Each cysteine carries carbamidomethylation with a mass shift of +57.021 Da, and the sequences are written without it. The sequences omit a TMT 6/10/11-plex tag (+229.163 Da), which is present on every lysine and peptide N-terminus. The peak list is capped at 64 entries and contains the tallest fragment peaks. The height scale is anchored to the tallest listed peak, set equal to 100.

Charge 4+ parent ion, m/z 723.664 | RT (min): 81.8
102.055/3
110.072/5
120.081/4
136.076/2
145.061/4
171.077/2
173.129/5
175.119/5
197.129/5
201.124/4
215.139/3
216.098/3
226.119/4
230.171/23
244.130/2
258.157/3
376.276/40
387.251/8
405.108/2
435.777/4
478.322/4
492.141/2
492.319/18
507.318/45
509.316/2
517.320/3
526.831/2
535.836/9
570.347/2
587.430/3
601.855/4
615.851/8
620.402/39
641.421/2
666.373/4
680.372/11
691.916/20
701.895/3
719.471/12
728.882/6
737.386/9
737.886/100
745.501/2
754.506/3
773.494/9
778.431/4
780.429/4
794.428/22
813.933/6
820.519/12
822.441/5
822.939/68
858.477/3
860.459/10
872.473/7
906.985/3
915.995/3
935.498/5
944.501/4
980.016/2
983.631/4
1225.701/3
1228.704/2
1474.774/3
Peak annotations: y1 +K 376.276; y2 +M 507.318; y3 +L 620.402; y4 +V 719.471; y5 +T 820.519; b1 +K 587.430; b3 +GE 773.494; b3++ 387.251; b4++ +P 435.777; b5 +I 983.631; b5++ 492.319; b6++ +S 535.836; b7++ +C 615.851; b8++ +E 680.372; b9 +D 1474.774; b9++ 737.886; b10++ +L 794.428; b11++ +G 822.939; b12++ +V 872.473; b13++ +S 915.995; b14++ +G 944.501; b15++ +A 980.016; b6-H2O++ 526.831; b9-H2O++ 728.882; b11-H2O++ 813.933; b13-H2O++ 906.985; b14-H2O++ 935.498; a3 745.501; int. SG 145.061; int. IS-CO 173.129; int. LT-H2O 197.129; int. IS 201.124; int. LT 215.139; int. SGA 216.098; int. GVS-H2O 226.119; int. GVS 244.130; int. CED 405.108; int. SCED 492.141; imm E 102.055; whole tag 230.171
Peptide candidates:
* KGEPISCEDLGVSGALTVLMK 99%
Molecular formula: C118[13C]12H222N27[15N]3O38S2 | Monoisotopic mass: 2890.6116 Da | Matched intensity: 82% | Backbone bonds with an ion: 19 of 20 | Taxon: Mus musculus | Measured neutral mass: 2890.627 Da

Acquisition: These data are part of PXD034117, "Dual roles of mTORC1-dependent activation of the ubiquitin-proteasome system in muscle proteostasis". The sample is from Mus musculus. Conditions of this sample: material: skeletal muscle. Enzymatic digestion was performed using trypsin. These spectra were measured on Q Exactive HF.